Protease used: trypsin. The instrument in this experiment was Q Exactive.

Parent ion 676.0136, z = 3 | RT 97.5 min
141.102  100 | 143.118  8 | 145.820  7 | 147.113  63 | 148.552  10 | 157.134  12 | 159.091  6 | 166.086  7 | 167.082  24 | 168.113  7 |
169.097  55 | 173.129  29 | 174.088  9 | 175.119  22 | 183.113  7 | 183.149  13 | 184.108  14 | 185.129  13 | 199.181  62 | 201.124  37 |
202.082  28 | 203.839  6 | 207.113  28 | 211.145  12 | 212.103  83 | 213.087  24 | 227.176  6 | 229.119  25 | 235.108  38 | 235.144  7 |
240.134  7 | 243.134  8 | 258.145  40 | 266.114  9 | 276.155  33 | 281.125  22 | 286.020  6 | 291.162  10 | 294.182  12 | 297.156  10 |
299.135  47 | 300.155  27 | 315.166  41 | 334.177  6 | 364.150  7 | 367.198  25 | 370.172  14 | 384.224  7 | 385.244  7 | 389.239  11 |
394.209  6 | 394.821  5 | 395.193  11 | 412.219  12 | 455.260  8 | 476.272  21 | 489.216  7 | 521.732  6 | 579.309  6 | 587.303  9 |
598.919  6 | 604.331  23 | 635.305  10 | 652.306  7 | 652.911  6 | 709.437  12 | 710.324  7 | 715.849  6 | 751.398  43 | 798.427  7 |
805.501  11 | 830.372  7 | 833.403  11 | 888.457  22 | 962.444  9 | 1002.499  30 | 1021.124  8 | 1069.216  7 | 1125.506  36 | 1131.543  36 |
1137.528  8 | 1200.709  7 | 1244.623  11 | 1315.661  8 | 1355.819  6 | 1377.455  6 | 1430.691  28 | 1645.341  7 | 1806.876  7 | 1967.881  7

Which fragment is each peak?
147.113 y1 | 276.155 y2 | 389.239 y3 | 476.272 y4 | 604.331 y5 | 751.398 y6 | 888.457 y7 | 1002.499 y8 | 1131.543 y9 | 1244.623 y10 | 1315.661 y11 | 1430.691 y12 | 715.849 y12^2 | 169.097 b2 | 370.172 b4 | 258.145 y2-H2O | 587.303 y5-NH3 | 367.198 y6-H2O^2 | 266.114 b3-NH3 | 579.309 b6-NH3 | 141.102 a2 | 281.125 int. PNS-H2O | 297.156 int. NSL-H2O | 299.135 int. PNS | 300.155 int. LDA | 315.166 int. NSL | 412.219 int. PNSL

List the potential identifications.
APNSLLDALENHFQSLEK
Conf.: high, 99%
Other possibilities: n/a

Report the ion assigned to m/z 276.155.
m/z 276.155: y2, the last 2 residues (EK), charge 1+.

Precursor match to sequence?
Calc. m/z 676.0128, error +1.1 ppm.

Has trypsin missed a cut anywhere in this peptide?
No, none.

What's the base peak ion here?
Identity of m/z 141.102: a2 - the first 2 residues (AP), charge 1+, minus CO.